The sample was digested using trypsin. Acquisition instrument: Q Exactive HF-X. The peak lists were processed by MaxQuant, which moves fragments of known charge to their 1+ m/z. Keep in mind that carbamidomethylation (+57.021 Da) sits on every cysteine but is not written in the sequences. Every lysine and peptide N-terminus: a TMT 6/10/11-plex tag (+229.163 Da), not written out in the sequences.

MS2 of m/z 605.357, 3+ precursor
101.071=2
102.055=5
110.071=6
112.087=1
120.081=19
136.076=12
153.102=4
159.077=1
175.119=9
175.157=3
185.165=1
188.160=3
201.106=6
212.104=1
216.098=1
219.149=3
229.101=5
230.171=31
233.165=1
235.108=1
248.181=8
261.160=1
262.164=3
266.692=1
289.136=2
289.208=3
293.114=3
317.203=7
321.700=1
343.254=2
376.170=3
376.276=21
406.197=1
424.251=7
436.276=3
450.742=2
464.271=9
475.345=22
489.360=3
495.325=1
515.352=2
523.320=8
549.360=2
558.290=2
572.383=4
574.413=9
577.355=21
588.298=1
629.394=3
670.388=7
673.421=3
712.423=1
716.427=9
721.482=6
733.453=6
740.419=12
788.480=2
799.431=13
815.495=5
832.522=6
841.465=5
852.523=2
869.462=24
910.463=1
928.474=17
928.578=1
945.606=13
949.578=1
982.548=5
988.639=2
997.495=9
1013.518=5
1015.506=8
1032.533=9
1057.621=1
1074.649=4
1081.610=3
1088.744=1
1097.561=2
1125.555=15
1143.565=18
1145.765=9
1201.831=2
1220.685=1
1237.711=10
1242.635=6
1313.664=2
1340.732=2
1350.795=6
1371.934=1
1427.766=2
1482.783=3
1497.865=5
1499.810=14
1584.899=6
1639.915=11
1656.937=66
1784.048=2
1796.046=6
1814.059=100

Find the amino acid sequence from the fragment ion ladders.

The precursor is at m/z 605.357, its charge is 3+, and its neutral mass is 1813.049 Da.

y series | from C-terminus | start H2O + H+ (19.018):
y1 175.119: +156.101 = R
y? 733.453: +558.334 = residues left unassigned
y? 832.522: +99.069 = V
y? 945.606: +113.084 = L/I
y? 1074.649: +129.043 = E
y? 1237.711: +163.062 = Y
y? 1350.795: +113.084 = L/I
y? 1497.865: +147.070 = F
Remaining mass between the last y ion and MH+: 316.19 = S with the terminal +229.16

b series, reading in from the N-terminus, initial value a proton (1.007):
b1 317.203: +316.196 = S with the terminal +229.16
b2 464.271: +147.068 = F
b3 577.355: +113.084 = L/I
b4 740.419: +163.064 = Y
b5 869.462: +129.043 = E
b6 982.548: +113.086 = L/I
b7 1081.610: +99.062 = V

From these steps alone: SFLYELV{558.334}R. Leu and Ile weigh the same, so both are written L.

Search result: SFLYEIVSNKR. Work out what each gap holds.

558.334: SNK[+229.1629], 558.333 by calculation
Whole peptide: calculated 1813.050 Da, measured 1813.049.

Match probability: 99%
Ions assigned: 102.055 -> imm(E); 112.087 -> imm(R-NH3); 120.081 -> imm(F); 136.076 -> imm(Y); 175.119 -> y1; 230.171 -> cleaved tag; 266.692 -> y2^2+; 289.208 -> a1; 317.203 -> b1; 406.197 -> int LYE; 436.276 -> a2; 464.271 -> b2; 515.352 -> y2-NH3; 549.360 -> a3; 577.355 -> b3; 629.394 -> y3-NH3; 712.423 -> a4; 716.427 -> y4-NH3; 733.453 -> y4; 740.419 -> b4; 815.495 -> y5-NH3; 832.522 -> y5; 841.465 -> a5; 869.462 -> b5; 928.578 -> y6-NH3; 945.606 -> y6; 982.548 -> b6; 1057.621 -> y7-NH3; 1074.649 -> y7; 1081.610 -> b7; 1220.685 -> y8-NH3; 1237.711 -> y8; 1350.795 -> y9; 1497.865 -> y10; 1814.059 -> parent